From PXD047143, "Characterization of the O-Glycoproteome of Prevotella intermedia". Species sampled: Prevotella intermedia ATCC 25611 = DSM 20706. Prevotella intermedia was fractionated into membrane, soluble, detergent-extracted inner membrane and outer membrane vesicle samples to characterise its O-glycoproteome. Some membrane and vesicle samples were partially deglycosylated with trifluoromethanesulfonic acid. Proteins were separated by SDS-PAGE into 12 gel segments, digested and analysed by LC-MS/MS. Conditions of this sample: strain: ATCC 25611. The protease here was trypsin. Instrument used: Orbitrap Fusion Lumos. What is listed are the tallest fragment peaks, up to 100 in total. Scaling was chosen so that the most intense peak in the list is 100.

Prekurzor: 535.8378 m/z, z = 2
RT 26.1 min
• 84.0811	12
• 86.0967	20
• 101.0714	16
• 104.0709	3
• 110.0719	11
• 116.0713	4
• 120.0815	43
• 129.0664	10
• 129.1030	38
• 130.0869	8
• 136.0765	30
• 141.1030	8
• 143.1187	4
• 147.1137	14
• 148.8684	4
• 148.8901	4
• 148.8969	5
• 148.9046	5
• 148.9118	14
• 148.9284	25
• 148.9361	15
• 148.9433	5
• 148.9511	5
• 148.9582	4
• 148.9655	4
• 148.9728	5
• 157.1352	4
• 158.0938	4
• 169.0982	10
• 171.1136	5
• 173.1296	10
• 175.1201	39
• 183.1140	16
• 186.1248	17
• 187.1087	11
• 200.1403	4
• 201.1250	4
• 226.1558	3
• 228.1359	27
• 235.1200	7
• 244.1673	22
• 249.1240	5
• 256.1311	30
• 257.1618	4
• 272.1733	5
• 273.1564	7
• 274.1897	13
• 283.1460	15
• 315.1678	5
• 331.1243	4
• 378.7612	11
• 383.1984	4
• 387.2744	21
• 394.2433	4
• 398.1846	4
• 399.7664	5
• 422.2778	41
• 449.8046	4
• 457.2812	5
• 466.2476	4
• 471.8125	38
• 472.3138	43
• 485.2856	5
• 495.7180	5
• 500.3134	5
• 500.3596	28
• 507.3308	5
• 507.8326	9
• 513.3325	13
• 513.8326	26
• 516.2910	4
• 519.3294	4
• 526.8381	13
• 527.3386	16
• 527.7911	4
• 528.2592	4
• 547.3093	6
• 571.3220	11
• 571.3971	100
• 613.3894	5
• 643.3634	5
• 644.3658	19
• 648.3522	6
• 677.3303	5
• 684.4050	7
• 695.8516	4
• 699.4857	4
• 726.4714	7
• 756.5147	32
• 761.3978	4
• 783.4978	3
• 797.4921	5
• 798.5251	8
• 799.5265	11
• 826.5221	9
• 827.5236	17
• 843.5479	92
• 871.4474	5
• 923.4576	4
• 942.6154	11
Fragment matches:
86.10,L/I immonium
101.07,a2
129.07,b2
143.12,int AV-CO
158.09,y1-NH3
169.10,int VS-H2O
171.11,int AV
175.12,y1
187.11,int VS
200.14,a3
228.14,b3
257.16,y2-NH3
273.16,int SK[Carbamidomethyl]
274.19,y2
315.17,b4
378.76,y6 2+
387.27,y3
422.28,y7 2+
457.28,int SK[Carbamidomethyl]AL
471.81,y8 2+
472.31,y8 2+ M+1
500.36,y4
507.33,y9 2+
526.84,prec-H2O 2+
527.34,prec-H2O 2+ M+1
571.32,b6
571.40,y5
684.41,b7
756.51,y6
797.49,b8
826.52,y7-NH3
843.55,y7
942.62,y8
Leading candidate: GAVSK[Carbamidomethyl]ALIVR (confidence 0.90)
Molecular formula: C47H87N15O13 | Precursor mass error: +0.3 ppm | Matched intensity: 52% | Cleavages seen: 9 of 9 | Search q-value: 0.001 | Protein: Large ribosomal subunit protein uL14 (rplN, A0A0H5B628)